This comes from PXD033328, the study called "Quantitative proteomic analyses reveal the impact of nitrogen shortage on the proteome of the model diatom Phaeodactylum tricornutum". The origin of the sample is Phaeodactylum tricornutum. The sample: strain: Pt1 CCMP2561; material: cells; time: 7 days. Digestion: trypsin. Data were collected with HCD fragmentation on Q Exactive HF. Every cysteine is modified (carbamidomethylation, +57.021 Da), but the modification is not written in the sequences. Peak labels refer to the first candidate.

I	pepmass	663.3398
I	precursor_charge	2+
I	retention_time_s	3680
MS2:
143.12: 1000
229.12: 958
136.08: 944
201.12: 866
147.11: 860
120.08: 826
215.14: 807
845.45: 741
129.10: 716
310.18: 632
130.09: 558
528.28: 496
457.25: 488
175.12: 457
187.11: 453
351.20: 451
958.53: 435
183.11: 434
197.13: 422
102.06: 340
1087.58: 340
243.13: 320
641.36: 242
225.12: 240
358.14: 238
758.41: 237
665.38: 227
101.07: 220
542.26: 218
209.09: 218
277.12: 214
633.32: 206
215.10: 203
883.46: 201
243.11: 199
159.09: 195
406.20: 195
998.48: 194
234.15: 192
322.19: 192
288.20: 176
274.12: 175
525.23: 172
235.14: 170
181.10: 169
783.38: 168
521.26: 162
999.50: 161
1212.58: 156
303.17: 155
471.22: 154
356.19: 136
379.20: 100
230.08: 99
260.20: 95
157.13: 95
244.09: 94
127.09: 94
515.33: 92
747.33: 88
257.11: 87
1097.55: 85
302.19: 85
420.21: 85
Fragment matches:
147.11 y1 +K
310.18 y2 +Y
457.25 y3 +F
528.28 y4 +A
641.36 y5 +L
883.46 y7 +NQ
998.48 y8 +D
1097.55 y9 +V
1212.58 y10 +D
229.12 b2 +ID
129.10 y1-H2O
130.09 y1-NH3
201.12 a2
356.19 int. NQL
358.14 int. DNQ
471.22 int. DNQL
101.07 Q immonium
120.08 F immonium
136.08 Y immonium
Proposed sequence: IDVDNQLAFYK
Confidence: firm, 99%
Competing matches: -
PTMs: none
Theoretical neutral mass: 1324.6663 Da
Matched intensity: 44%
Bond coverage: 9 of 10
Precursor neutral mass: 1324.665 Da
Order not shown by the fragments: N5-Q6